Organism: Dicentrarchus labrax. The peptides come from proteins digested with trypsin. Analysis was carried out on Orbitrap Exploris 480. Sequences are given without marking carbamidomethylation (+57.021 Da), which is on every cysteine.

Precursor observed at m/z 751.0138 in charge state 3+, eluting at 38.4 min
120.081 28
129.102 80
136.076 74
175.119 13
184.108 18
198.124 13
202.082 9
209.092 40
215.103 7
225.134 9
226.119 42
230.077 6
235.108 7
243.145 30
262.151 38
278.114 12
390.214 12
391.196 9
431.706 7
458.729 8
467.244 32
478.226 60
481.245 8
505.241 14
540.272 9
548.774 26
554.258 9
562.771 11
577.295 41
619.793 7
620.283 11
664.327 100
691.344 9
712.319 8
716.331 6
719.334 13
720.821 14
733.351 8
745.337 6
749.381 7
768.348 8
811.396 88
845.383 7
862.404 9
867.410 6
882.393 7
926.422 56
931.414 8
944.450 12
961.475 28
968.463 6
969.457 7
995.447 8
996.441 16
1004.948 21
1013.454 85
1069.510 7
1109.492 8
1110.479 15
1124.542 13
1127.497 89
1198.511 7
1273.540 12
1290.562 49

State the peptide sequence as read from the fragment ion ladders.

Precursor m/z = 751.0138, charge = 3+, neutral mass = 2250.020 Da.

Reading the y ions from the C-terminus, with water plus a proton (19.018) as the start:
y1 175.119: +156.101 = R
y2 262.151: +87.032 = S
y3 391.196: +129.045 = E
y4 478.226: +87.030 = S
y5 577.295: +99.069 = V
y6 664.327: +87.032 = S
y7 811.396: +147.069 = F
y8 926.422: +115.026 = D
y9 1013.454: +87.032 = S
y10 1127.497: +114.043 = N
y11 1290.562: +163.065 = Y
The whole peptide (MH+) lies 960.46 above the last y ion, matching a stretch of undetermined residues

Reading from the N-terminal end, the b series starts at a proton (1.007):
b2 243.145: +242.138 = a gap consistent with E + L/I, or K + N
b3 390.214: +147.069 = F
b4 505.241: +115.027 = D
b? 862.404: +357.163 = a stretch of undetermined residues
b? 961.475: +99.071 = V
b? 1124.542: +163.067 = Y

Combined: (242.138 Da)FD(357.163 Da)VYNSDFSVSESR. These steps give only the mass of each gap.

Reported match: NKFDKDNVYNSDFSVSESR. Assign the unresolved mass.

242.138 Da is NK, whose residues add up to 242.138.
357.163 Da is KDN, whose residues add up to 357.165.
Total: 2250.019 Da calculated, 2250.020 Da from the precursor.

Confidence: 99%
Interpreted peaks: 120.081 = imm F, 136.076 = imm Y, 175.119 = y1, 202.082 = internal NS, 225.134 = b2-H2O, 226.119 = b2-NH3, 230.077 = internal DN, 235.108 = internal FS, 243.145 = b2, 262.151 = y2, 278.114 = internal YN, 390.214 = b3, 391.196 = y3, 431.706 = b7²⁺, 478.226 = y4, 481.245 = b8²⁺, 505.241 = b4, 554.258 = b9-NH3²⁺, 562.771 = b9²⁺, 577.295 = y5, 619.793 = b10²⁺, 664.327 = y6, 720.821 = b12²⁺, 745.337 = parent-NH3³⁺, 811.396 = y7, 845.383 = b7-NH3, 862.404 = b7, 926.422 = y8, 931.414 = y16²⁺, 944.450 = b8-NH3, 961.475 = b8, 995.447 = b17²⁺, 1004.948 = y17²⁺, 1013.454 = y9, 1109.492 = y10-H2O, 1110.479 = y10-NH3, 1124.542 = b9, 1127.497 = y10, 1273.540 = y11-NH3, 1290.562 = y11